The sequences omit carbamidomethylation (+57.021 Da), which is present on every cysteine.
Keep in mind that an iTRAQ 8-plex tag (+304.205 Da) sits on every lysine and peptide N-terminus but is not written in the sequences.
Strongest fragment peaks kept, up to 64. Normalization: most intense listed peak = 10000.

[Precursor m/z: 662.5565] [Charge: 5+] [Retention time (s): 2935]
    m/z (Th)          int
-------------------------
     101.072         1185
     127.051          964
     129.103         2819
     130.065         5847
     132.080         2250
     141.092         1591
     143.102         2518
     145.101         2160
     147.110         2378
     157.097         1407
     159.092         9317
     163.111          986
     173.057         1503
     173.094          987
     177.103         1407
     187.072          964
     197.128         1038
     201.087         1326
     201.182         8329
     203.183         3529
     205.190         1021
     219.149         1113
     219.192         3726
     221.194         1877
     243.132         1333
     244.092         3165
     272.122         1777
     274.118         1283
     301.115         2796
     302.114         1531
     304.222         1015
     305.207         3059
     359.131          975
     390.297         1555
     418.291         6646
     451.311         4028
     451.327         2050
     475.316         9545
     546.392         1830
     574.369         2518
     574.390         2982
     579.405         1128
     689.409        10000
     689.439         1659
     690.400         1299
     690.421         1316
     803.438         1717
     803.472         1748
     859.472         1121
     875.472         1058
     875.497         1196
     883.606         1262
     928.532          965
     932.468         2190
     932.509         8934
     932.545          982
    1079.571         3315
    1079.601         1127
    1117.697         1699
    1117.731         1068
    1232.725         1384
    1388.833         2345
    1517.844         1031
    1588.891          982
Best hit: LGVDWGFVGDQLEAEGVDSFKK (very strong, 99%)
PTMs: only the fixed ones | Formula: C130[13C]21H234N35[15N]3O44 | Mass error: -11.9 ppm | Neutral mass: 3307.746 Da | Residues whose order the peaks leave open: V8-L12, G16-V17, S19-F20
Fragment matches: 129.103: int(GV-CO), 157.097: int(GV), 159.092: W immonium, 243.132: int(LE), 244.092: int(DQ), 272.122: int(GVD), 305.207: tag ion, 359.131: int(DWG), 390.297: a1, 418.291: b1, 451.311: y1, 475.316: b2, 546.392: a3, 574.390: b3, 689.409: b4, 859.472: y10^2, 875.497: b5, 883.606: y2, 932.509: b6, 1079.571: b7, 1117.731: y4, 1232.725: y5, 1388.833: y7, 1517.844: y8, 1588.891: y9

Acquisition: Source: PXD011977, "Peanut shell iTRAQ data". The sample was prepared from Arachis hypogaea. Sample details: run type: fraction series; material: shell; extract: high-pH reversed-phase peptide fraction; itraq channels: mixed treatment conditions. Cleavage enzyme: trypsin. The spectra were recorded on TripleTOF 5600.